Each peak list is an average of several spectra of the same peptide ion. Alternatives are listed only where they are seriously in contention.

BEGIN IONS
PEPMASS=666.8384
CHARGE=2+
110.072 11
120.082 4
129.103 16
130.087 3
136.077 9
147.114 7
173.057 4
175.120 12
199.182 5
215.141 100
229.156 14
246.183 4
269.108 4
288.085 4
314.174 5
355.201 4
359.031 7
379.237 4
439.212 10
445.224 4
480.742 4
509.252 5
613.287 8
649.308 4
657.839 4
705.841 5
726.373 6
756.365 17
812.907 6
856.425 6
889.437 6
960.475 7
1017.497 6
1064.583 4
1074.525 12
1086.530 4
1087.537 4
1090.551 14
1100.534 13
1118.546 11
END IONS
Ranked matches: {"GHRFDIYAGTPV": "confident"}
Modified residues: none | Monoisotopic mass: 1331.6622 Da | Share of listed intensity explained: 57% | Backbone bonds with an ion: 6 of 11 | From protein: Ribosomal RNA small subunit methyltransferase J (rsmJ, P68567) | Protein positions: 239-250 | Species: Escherichia coli | Order taken from the database: G1-D5, P11-V12
Peaks accounted for:
y2 215.141
b5 613.287
b6 726.373
b7 889.437
b7^2 445.224
b8 960.475
b8^2 480.742
b9 1017.497
b9^2 509.252
b10 1118.546
y4-18 355.201
b10-18 1100.534
a10 1090.551
p-18^2 657.839
imm H 110.072
imm F 120.082
imm Y 136.077

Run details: Organism: Escherichia coli. Precursors were fragmented using HCD.